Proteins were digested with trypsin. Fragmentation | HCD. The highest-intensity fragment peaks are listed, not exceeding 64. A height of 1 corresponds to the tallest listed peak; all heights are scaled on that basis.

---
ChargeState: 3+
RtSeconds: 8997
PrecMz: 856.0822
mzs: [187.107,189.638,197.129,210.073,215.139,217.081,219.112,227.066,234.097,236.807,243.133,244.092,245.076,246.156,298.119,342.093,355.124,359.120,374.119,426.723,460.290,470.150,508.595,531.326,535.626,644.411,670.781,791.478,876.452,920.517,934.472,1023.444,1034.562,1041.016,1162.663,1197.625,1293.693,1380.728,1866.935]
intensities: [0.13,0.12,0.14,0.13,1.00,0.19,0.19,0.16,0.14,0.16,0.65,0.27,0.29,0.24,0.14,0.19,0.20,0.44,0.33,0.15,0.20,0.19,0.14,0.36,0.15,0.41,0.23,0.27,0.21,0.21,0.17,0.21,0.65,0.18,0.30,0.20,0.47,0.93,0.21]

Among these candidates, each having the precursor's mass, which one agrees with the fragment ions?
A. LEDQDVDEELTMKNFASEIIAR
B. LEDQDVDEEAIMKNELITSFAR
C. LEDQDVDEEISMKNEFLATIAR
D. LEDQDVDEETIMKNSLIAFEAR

Option C: LEDQDVDEEISMKNEFLATIAR. Matched fragment ions of the b and y series: 6 for A, 5 for B, 14 for C and 5 for D.

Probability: 99%
Ion assignments: 215.139 (a_2); 1380.728 (y_12); 243.133 (b_2); 1034.562 (y_9); 1293.693 (y_11); 359.120 (DQD internal); 644.411 (y_6); 531.326 (y_5); 374.119 (DEE internal); 1162.663 (y_10); 245.076 (ED internal); 244.092 (DQ internal); 791.478 (y_7); 246.156 (y_2); 920.517 (y_8); 876.452 (y_15++); 1866.935 (y_16); 460.290 (y_4); 217.081 (ED-CO internal); 1041.016 (y_18++); 227.066 (ED-H2O internal)